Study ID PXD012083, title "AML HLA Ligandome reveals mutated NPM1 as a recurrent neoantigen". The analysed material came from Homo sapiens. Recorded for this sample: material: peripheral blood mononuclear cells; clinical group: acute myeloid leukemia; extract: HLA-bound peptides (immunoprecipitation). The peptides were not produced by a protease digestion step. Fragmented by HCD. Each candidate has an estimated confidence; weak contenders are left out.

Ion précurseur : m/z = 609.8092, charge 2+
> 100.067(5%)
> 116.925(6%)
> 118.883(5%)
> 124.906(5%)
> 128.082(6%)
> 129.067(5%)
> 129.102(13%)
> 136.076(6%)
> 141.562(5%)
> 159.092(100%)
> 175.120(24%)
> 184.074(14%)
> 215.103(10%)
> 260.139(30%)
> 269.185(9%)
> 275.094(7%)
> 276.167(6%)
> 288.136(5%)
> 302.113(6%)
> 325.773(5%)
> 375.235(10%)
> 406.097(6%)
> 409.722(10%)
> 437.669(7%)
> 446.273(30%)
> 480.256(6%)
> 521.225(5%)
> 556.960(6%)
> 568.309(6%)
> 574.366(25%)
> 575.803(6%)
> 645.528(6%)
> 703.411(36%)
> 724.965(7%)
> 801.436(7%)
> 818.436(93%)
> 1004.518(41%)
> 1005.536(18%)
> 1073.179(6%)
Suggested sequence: (ac)-ATWDEKAVTR
Certainty: near certain
PTMs: acetylation on the N-terminus
Mass error: -0.2 ppm
Intensity explained: 71%
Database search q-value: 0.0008
Source protein: Voltage-gated hydrogen channel 1 (HVCN1, Q96D96)
Location: 2-11
Taxon: Homo sapiens
Neutral mass: 1217.604 Da
Peak identities: immonium W (159.09), y1 (175.12), b2 (215.10), internal TW-CO (260.14), y2 (276.17), internal TW (288.14), internal WD (302.11), y3 (375.24), y7^2 (409.72), y4 (446.27), y5 (574.37), y6 (703.41), y7 (818.44), y8 (1004.52)